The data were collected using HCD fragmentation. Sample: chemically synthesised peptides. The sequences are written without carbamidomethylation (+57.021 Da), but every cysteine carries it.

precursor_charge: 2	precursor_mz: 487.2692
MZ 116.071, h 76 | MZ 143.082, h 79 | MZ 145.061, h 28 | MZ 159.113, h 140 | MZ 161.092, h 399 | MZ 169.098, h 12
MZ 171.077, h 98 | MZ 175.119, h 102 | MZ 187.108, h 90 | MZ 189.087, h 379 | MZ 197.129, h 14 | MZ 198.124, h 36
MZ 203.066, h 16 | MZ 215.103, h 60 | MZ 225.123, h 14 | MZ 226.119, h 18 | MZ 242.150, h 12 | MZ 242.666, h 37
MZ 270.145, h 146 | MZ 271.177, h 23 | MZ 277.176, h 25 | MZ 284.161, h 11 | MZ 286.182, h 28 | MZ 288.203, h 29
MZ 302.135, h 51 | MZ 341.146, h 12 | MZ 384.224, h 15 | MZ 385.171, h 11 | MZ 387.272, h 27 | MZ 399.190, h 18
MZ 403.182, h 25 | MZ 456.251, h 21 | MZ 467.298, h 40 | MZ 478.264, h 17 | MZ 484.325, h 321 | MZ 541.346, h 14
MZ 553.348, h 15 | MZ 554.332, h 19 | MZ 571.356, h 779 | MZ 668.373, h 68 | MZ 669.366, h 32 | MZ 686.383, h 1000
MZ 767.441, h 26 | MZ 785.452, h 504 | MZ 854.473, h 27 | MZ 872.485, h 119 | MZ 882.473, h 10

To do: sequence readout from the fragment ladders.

The precursor has m/z 487.2692 and charge 2+, which gives a neutral mass of 972.524 Da.

y ladder from the C-terminus, baseline water + proton = 19.018:
y1 175.119: +156.101 = R
y2 288.203: +113.084 = L/I
y3 387.272: +99.069 = V
y4 484.325: +97.053 = P
y5 571.356: +87.031 = S
y6 686.383: +115.027 = D
y7 785.452: +99.069 = V
y8 872.485: +87.033 = S
MH+ exceeds the last y ion by 101.05, corresponding to T

The b ladder begins at 1.007 (a proton) and is read from the N-terminus:
b2 189.087: +188.080 = a gap, perhaps G + M, or S + T
b4 403.182: +214.095 = a gap, perhaps D + V

TSVDSPVLR, calculated mass 972.524 Da, is the peptide that was matched. The ladders do not distinguish L from I.

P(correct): 99%
Identified fragments: y1 (175.119) | y2 (288.203) | y3 (387.272) | y4 (484.325) | y4^2+ (242.666) | y5 (571.356) | y5^2+ (286.182) | y6 (686.383) | y7 (785.452) | y8 (872.485) | b2 (189.087) | b4 (403.182) | y2-NH3 (271.177) | y4-NH3 (467.298) | y5-H2O (553.348) | y5-NH3 (554.332) | y5-H2O^2+ (277.176) | y6-H2O (668.373) | y7-H2O (767.441) | y7-H2O^2+ (384.224) | y8-H2O (854.473) | b2-H2O (171.077) | b3-H2O (270.145) | b4-H2O (385.171) | a2 (161.092) | precursor-H2O^2+ (478.264) | int. SV-CO (159.113) | int. SV-H2O (169.098) | int. SV (187.108) | int. PV (197.129) | int. DS (203.066) | int. VD (215.103) | int. SPV (284.161) | int. SVD (302.135) | int. VDSP (399.190)